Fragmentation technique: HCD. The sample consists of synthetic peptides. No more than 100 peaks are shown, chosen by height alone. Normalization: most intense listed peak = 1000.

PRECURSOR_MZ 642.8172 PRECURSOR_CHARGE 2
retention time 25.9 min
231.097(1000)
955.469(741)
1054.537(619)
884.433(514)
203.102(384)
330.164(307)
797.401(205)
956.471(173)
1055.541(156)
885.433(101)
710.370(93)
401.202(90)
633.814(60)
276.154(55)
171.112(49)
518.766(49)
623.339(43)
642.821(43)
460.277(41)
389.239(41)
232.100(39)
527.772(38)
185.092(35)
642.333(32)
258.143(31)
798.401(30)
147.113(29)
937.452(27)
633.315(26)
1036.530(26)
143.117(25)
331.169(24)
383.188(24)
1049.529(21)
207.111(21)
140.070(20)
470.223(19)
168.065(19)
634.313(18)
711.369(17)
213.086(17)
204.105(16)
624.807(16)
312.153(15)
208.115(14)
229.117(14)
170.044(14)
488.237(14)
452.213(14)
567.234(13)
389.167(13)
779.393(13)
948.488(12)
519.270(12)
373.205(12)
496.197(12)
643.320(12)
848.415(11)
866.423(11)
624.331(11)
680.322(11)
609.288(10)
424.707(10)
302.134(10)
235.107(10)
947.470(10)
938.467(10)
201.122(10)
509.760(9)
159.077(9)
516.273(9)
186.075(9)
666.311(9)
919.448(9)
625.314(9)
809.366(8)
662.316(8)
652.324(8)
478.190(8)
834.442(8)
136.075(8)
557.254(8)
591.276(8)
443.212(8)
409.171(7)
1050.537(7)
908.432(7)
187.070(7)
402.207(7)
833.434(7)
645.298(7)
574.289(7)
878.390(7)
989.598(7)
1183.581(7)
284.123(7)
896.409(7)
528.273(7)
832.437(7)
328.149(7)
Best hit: TEVASSSYAIEK
Estimated confidence: firm
Formula: C55H89N13O22
Precursor error: -3.6 ppm
Share of listed intensity explained: 91%
Bonds covered: 11 of 11
Precursor neutral mass: 1283.620 Da
Stretches of unproven order: none
Annotation: 136.075 = imm(Y); 143.117 = int. VA-CO; 147.113 = y(1); 159.077 = int. AS; 171.112 = int. VA; 201.122 = int. EV-CO; 203.102 = a(2); 204.105 = a(2) isotope; 207.111 = int. YA-CO; 213.086 = b(2)-H2O; 229.117 = int. EV; 231.097 = b(2); 232.100 = b(2) isotope; 235.107 = int. YA; 258.143 = y(2)-H2O; 276.154 = y(2); 312.153 = b(3)-H2O; 330.164 = b(3); 331.169 = b(3) isotope; 373.205 = a(4); 383.188 = b(4)-H2O; 389.239 = y(3); 401.202 = b(4); 402.207 = b(4) isotope; 409.171 = int. SSYA; 460.277 = y(4); 470.223 = b(5)-H2O; 488.237 = b(5); 518.766 = y(10)-H2O++; 519.270 = y(10)-H2O++ isotope; 527.772 = y(10)++; 528.273 = y(10)++ isotope; 557.254 = b(6)-H2O; 623.339 = y(5); 633.814 = p-H2O++; 634.313 = p-H2O++ isotope; 642.821 = p++; 643.320 = p++ isotope; 710.370 = y(6); 711.369 = y(6) isotope; 779.393 = y(7)-H2O; 797.401 = y(7); 798.401 = y(7) isotope; 866.423 = y(8)-H2O; 878.390 = b(9)-H2O; 884.433 = y(8); 885.433 = y(8) isotope; 937.452 = y(9)-H2O; 955.469 = y(9); 956.471 = y(9) isotope; 1036.530 = y(10)-H2O; 1054.537 = y(10); 1055.541 = y(10) isotope; 1183.581 = y(11)